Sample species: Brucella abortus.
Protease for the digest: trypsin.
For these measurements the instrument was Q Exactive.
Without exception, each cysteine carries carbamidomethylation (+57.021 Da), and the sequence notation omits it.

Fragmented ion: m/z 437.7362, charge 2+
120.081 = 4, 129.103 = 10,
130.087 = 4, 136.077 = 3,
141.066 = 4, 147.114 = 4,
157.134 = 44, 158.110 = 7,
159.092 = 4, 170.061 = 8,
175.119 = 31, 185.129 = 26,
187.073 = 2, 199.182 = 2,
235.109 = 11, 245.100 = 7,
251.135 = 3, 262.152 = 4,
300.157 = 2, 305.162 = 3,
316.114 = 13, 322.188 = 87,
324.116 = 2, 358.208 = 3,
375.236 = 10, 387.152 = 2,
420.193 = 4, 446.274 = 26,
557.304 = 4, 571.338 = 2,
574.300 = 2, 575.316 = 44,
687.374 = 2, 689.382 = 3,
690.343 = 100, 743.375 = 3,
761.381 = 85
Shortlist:
  IADEALSR 0.99
Precursor error: +2.6 ppm | Intensity explained: 69% | Bonds covered: 7 of 7 | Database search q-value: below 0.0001 | Protein match: Holliday junction branch migration complex subunit RuvB (ruvB, Q57BH8) | Precursor neutral mass: 873.458 Da
Ion assignments:
| m/z | ion |
|---|---|
| 157.13 | a2 |
| 175.12 | y1 |
| 185.13 | b2 |
| 187.07 | internal AD |
| 262.15 | y2 |
| 300.16 | b3 |
| 316.11 | internal ADE |
| 358.21 | y3-NH3 |
| 375.24 | y3 |
| 387.15 | internal ADEA |
| 446.27 | y4 |
| 557.30 | y5-H2O |
| 575.32 | y5 |
| 690.34 | y6 |
| 743.38 | y7-H2O |
| 761.38 | y7 |